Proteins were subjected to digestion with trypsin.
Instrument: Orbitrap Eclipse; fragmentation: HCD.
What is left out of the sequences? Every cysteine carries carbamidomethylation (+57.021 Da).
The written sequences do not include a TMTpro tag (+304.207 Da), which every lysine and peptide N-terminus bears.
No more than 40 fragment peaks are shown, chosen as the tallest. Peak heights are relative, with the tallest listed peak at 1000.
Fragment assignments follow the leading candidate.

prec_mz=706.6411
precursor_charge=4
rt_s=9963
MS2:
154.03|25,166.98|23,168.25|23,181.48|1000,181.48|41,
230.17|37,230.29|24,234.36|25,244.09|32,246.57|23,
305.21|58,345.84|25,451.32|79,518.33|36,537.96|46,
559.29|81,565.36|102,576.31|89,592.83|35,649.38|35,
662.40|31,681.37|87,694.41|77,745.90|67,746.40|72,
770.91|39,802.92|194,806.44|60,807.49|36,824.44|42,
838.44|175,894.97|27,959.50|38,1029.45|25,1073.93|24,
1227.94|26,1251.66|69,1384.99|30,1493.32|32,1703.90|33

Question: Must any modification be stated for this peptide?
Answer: Yes, this peptide has oxidation on M6.

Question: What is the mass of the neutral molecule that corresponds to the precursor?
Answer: 2822.535 Da. Working: subtract the proton mass 1.00728 from the m/z, then multiply by 4.

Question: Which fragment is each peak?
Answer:
| m/z | ion |
|---|---|
| 451.32 | y1 +K |
| 565.36 | y2 +N |
| 694.41 | y3 +E |
| 807.49 | y4 +L |
| 576.31 | b7++ |
| 681.37 | b9++ +PL |
| 745.90 | b10++ +E |
| 802.92 | b11++ +N |
| 838.44 | b12++ +A |
| 894.97 | b13++ +I |
| 959.50 | b14++ +E |
| 305.21 | tag ion |
| 746.40 | b10++ isotope |

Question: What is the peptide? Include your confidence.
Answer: REVVEM[Oxidation]SPLENAIEVLENK, probability 99%

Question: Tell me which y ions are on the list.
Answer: y1, y2, y3 and y4.